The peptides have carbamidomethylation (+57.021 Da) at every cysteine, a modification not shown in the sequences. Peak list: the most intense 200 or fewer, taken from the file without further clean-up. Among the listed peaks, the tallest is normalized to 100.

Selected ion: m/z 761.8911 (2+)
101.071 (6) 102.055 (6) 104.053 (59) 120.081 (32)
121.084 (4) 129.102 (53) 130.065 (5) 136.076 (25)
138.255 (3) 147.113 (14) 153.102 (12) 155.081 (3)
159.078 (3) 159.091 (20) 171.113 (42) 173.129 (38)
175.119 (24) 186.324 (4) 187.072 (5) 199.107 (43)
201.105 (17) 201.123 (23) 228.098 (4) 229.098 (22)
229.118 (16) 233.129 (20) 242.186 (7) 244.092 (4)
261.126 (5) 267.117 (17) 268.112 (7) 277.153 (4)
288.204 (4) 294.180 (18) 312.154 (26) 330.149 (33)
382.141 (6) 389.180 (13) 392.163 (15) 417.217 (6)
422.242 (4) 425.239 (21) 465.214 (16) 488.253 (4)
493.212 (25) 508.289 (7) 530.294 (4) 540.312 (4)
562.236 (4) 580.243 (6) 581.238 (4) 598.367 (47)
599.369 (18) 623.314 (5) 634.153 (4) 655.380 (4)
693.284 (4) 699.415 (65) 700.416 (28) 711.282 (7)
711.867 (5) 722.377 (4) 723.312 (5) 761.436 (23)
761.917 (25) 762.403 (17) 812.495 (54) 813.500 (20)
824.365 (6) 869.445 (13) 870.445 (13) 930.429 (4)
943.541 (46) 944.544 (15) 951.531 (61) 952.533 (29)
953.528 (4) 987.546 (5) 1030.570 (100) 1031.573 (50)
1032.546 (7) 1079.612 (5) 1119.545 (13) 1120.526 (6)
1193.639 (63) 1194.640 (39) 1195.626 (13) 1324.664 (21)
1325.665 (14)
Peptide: TPMYSMITPNVLR
Confidence: firm
PTMs: none
Molecular formula: C67H111N17O19S2
Theoretical neutral mass: 1521.7684 Da
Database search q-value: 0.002
Measured neutral mass: 1521.768 Da
Termini: one end was not made by the enzyme
Residues the ladder does not order: T1-P2, P9-V11
Annotation: 175.119 (y1 +R), 288.204 (y2 +L), 598.367 (y5 +PNV), 699.415 (y6 +T), 812.495 (y7 +I), 943.541 (y8 +M), 1030.570 (y9 +S), 1193.639 (y10 +Y), 1324.664 (y11 +M), 199.107 (b2 +TP), 330.149 (b3 +M), 493.212 (b4 +Y), 580.243 (b5 +S), 711.282 (b6 +M), 824.365 (b7 +I), 562.236 (b5-H2O), 171.113 (a2), 465.214 (a4), 201.105 (internal-PM-CO), 229.098 (internal-PM), 382.141 (internal-MYS), 392.163 (internal-PMY), 104.053 (Imm-M), 136.076 (Imm-Y), 599.369 (y5 isotope), 700.416 (y6 isotope), 813.500 (y7 isotope), 944.544 (y8 isotope), 1031.573 (y9 isotope), 1194.640 (y10 isotope), 1325.665 (y11 isotope)

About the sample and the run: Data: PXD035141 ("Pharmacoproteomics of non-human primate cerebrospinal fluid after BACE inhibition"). The biological material was derived from Macaca mulatta. The sample: material: cerebrospinal fluid. Proteolytic enzyme: trypsin. Fragmentation: HCD; instrument: Q Exactive.